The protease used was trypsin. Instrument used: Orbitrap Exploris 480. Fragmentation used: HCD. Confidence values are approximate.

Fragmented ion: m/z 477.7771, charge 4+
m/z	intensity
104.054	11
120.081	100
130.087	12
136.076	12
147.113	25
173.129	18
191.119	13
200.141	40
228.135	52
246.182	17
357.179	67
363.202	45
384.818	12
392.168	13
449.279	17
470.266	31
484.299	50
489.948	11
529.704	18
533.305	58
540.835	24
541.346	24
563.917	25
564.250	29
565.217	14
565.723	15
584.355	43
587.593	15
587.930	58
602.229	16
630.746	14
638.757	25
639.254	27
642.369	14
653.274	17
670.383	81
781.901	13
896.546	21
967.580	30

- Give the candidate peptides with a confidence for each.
  1) NLELVGDSLAFLRPHVK [almost certain, 99%]

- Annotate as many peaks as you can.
  147.113 = y1, 246.182 = y2, 896.546 = y7, 967.580 = y8, 484.299 = y8++, 540.835 = y9++, 584.355 = y10++, 670.383 = y12++, 228.135 = b2, 357.179 = b3, 470.266 = b4, 130.087 = y1-NH3, 200.141 = a2, 120.081 = Imm-F

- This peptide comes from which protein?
  Citramalate synthase (C3Y92_08155, A0A4P6HJ41, Solidesulfovibrio carbinolicus), residues 122 to 138.

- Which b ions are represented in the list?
  b2, b3 and b4.

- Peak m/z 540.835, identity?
  m/z 540.835 represents y9++, namely the last 9 residues (LAFLRPHVK), charge 2+.